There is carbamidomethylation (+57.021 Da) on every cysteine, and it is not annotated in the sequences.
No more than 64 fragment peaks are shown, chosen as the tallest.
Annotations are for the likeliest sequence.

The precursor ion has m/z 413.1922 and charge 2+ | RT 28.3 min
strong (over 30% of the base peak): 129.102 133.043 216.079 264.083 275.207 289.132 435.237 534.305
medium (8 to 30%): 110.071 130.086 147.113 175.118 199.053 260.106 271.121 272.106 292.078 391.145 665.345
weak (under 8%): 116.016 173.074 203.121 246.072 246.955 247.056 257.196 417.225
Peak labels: 129.102 is y1-H2O | 130.086 is y1-NH3 | 133.043 is a1 | 147.113 is y1 | 257.196 is y2-H2O | 260.106 is int. VC | 264.083 is a2 | 275.207 is y2 | 289.132 is int. CK | 292.078 is b2 | 391.145 is b3 | 417.225 is y3-H2O | 435.237 is y3 | 534.305 is y4 | 665.345 is y5
Hits:
* CMVCKK [0.99]
Formula: C32H60N10O9S3; Intensity explained: 67%; Bond coverage: 5 of 5; Measured neutral mass: 824.370 Da; Order taken from the database: none

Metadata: The biological source of the sample is Homo sapiens. Conditions of this sample: clinical group: histologically normal; time: adult; material: rectum; extract: basic reversed-phase peptide fractionation; method: basic reversed-phase fractionation, LTQ Orbitrap Elite; fraction: 06. Fragment ions were generated by HCD.